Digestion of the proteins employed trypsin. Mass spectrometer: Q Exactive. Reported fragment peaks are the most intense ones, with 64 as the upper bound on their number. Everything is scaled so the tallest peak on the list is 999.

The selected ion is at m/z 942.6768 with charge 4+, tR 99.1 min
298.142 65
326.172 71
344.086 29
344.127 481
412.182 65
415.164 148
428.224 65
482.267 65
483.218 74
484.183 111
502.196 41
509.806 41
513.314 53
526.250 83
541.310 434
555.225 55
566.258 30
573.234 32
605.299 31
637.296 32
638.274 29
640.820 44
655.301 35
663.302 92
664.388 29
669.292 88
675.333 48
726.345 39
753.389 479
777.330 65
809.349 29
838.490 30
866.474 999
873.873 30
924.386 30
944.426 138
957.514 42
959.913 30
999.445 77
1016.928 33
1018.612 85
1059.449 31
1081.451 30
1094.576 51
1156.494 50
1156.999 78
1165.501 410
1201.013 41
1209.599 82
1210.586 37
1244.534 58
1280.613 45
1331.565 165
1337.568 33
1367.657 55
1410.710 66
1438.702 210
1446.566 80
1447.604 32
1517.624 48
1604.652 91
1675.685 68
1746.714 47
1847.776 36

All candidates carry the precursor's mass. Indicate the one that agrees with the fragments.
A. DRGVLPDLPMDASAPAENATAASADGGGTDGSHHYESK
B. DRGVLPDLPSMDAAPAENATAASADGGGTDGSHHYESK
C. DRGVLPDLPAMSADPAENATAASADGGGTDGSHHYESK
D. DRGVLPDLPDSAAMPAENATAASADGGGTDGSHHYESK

A = DRGVLPDLPMDASAPAENATAASADGGGTDGSHHYESK.

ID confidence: firm, 99%
Ion assignments:
866.47  b8
344.13  internal-PMD
753.39  b7
541.31  b5
1165.50  y24²⁺
1438.70  b14
1331.57  y13
415.16  internal-PMDA
944.43  y8
663.30  y5
1604.65  y16
669.29  internal-PDLPMD
526.25  y4
1209.60  b11
1446.57  y14
1157.00  y24-NH3²⁺
483.22  internal-PAENA
326.17  internal-LPD
1675.69  y17
1410.71  a14
428.22  b4
298.14  internal-PAE
412.18  internal-PAEN
777.33  y24³⁺
482.27  b9²⁺
1244.53  y26²⁺
1367.66  b13
513.31  a5
1094.58  b10
1156.49  y24-H2O²⁺
675.33  b13-H2O²⁺
1517.62  y15
1746.71  y18
1280.61  b12
640.82  b12²⁺
502.20  internal-PMDAS
1201.01  y25²⁺
1847.78  y19
1016.93  y21²⁺
1337.57  y28²⁺
573.23  internal-PMDASA
605.30  b11²⁺
1059.45  y9
924.39  y19²⁺
1081.45  y22²⁺
959.91  y20²⁺
873.87  y18²⁺